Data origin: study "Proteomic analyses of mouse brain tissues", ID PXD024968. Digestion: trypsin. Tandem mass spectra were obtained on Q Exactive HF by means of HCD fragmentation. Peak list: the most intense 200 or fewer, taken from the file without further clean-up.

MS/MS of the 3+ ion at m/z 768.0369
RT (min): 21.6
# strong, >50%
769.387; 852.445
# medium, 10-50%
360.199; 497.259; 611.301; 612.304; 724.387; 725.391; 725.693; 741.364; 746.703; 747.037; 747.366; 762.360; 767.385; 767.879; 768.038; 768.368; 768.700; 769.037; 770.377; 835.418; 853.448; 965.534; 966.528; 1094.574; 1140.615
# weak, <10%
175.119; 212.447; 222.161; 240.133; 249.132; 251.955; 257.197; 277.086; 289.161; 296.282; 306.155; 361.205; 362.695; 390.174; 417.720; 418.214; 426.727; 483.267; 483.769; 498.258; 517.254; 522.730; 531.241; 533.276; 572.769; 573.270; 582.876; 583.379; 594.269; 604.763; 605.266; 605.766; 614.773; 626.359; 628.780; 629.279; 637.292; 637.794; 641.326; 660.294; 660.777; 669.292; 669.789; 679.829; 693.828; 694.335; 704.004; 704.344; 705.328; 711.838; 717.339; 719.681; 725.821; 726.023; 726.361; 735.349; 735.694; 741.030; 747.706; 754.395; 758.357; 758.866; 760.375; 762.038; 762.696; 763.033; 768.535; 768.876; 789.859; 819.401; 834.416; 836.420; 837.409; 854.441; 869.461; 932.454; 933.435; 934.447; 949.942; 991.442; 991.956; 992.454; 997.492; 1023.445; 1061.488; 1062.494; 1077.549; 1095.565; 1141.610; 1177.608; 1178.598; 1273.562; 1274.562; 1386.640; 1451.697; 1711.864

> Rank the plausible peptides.
KKM(ox)EGDLNEM(ox)EIQLNHANR, secure, 99%

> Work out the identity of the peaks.
175.119 (y1) | 249.132 (y4++) | 257.197 (b2) | 277.086 (internal M(ox)E) | 289.161 (y2) | 306.155 (y5++) | 360.199 (y3) | 361.205 (y3 M+1) | 362.695 (y6++) | 418.214 (y7-NH3++) | 426.727 (y7++) | 483.267 (y8++) | 483.769 (y8++ M+1) | 497.259 (y4) | 498.258 (y4 M+1) | 522.730 (b9-NH3++) | 531.241 (b9++) | 533.276 (b4) | 594.269 (y5-NH3) | 604.763 (b10++) | 605.266 (b10++ M+1) | 605.766 (b10++ M+2) | 611.301 (y5) | 612.304 (y5 M+1) | 641.326 (b6-CH4SO) | 660.294 (b11-H2O++) | 660.777 (b11-NH3++) | 669.292 (b11++) | 669.789 (b11++ M+1) | 705.328 (b6) | 724.387 (y6) | 725.391 (y6 M+1) | 725.821 (b12++) | 746.703 (parent-CH4SO+++) | 747.037 (parent-CH4SO+++ M+1) | 747.366 (parent-CH4SO+++ M+2) | 747.706 (parent-CH4SO+++ M+3) | 762.038 (parent-H2O+++) | 762.360 (parent-NH3+++) | 762.696 (parent-NH3+++ M+1) | 763.033 (parent-NH3+++ M+2) | 768.038 (parent+++) | 768.368 (parent+++ M+1) | 768.700 (parent+++ M+2) | 769.037 (parent+++ M+3) | 789.859 (b13++) | 835.418 (y7-NH3) | 836.420 (y7-NH3 M+1) | 837.409 (b14-H2O++) | 852.445 (y7) | 853.448 (y7 M+1) | 932.454 (b8) | 949.942 (y16++) | 965.534 (y8) | 997.492 (b9-CH4SO) | 1023.445 (y17++) | 1061.488 (b9) | 1062.494 (b9 M+1) | 1077.549 (y9-NH3) | 1094.574 (y9) | 1177.608 (y10-CH4SO)